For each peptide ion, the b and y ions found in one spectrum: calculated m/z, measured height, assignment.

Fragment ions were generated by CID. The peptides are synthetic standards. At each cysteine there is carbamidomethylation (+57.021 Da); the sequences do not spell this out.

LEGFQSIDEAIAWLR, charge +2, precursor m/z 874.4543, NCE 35
(288.203) 15 <y2>
(300.155) 5 <b3>
(447.224) 6 <b4>
(474.282) 45 <y3>
(487.259) 1 <y8²⁺>
(545.319) 100 <y4>
(575.282) 14 <b5>
(587.317) 1 <y10²⁺>
(651.346) 4 <y11²⁺>
(658.404) 28 <y5>
(662.314) 5 <b6>
(724.880) 3 <y12²⁺>
(729.441) 25 <y6>
(753.391) 6 <y13²⁺>
(775.398) 15 <b7>
(817.912) 2 <y14²⁺>
(858.483) 22 <y7>
(890.425) 7 <b8>
(973.510) 89 <y8>
(1019.468) 5 <b9>
(1086.594) 29 <y9>
(1090.505) 12 <b10>
(1173.626) 70 <y10>
(1203.589) 25 <b11>
(1274.626) 15 <b12>
(1301.685) 27 <y11>
(1448.753) 2 <y12>
(1460.706) 12 <b13>
(1505.775) 9 <y13>
(1573.790) 5 <b14>

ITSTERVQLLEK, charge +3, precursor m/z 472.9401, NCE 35
(138.581) 1 <y2²⁺>
(147.113) 1 <y1>
(195.123) 1 <y3²⁺>
(215.139) 9 <b2>
(276.155) 1 <y2>
(302.171) 1 <b3>
(315.695) 1 <y5²⁺>
(365.229) 1 <y6²⁺>
(389.239) 1 <y3>
(394.219) 1 <b7²⁺>
(403.219) 1 <b4>
(443.279) 1 <y7²⁺>
(458.248) 1 <b8²⁺>
(502.324) 1 <y4>
(507.801) 1 <y8²⁺>
(514.790) 1 <b9²⁺>
(532.261) 1 <b5>
(558.325) 4 <y9²⁺>
(571.332) 1 <b10²⁺>
(601.841) 100 <y10²⁺>
(630.382) 2 <y5>
(635.854) 1 <b11²⁺>
(652.364) 36 <y11²⁺>
(688.362) 1 <b6>
(729.451) 1 <y6>
(787.431) 1 <b7>
(885.552) 1 <y7>
(915.489) 1 <b8>
(1014.594) 1 <y8>
(1028.573) 1 <b9>
(1141.658) 1 <b10>

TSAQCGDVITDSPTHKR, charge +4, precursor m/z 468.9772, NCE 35
(147.429) 1 <y3³⁺>
(152.111) 1 <y2²⁺>
(175.119) 4 <y1>
(181.112) 1 <y4³⁺>
(189.087) 3 <b2>
(213.463) 1 <y5³⁺>
(220.640) 1 <y3²⁺>
(242.473) 1 <y6³⁺>
(260.124) 1 <b3>
(271.164) 2 <y4²⁺>
(303.214) 5 <y2>
(314.498) 9 <y8³⁺>
(319.690) 6 <y5²⁺>
(352.193) 41 <y9³⁺>
(363.206) 40 <y6²⁺>
(385.216) 14 <y10³⁺>
(388.183) 9 <b4>
(420.720) 21 <y7²⁺>
(423.558) 3 <y11³⁺>
(440.273) 6 <y3>
(442.565) 3 <y12³⁺>
(471.244) 1 <y8²⁺>
(495.909) 7 <y13³⁺>
(527.786) 100 <y9²⁺>
(541.320) 4 <y4>
(548.213) 3 <b5>
(562.274) 8 <y15³⁺>
(566.930) 1 <b16³⁺>
(577.320) 26 <y10²⁺>
(591.285) 2 <y16³⁺>
(605.235) 1 <b6>
(634.833) 11 <y11²⁺>
(638.373) 9 <y5>
(663.344) 6 <y12²⁺>
(720.262) 46 <b7>
(725.405) 3 <y6>
(743.359) 1 <y13²⁺>
(785.844) 1 <b15²⁺>
(819.330) 42 <b8>
(840.432) 1 <y7>
(886.423) 1 <y16²⁺>
(932.414) 2 <b9>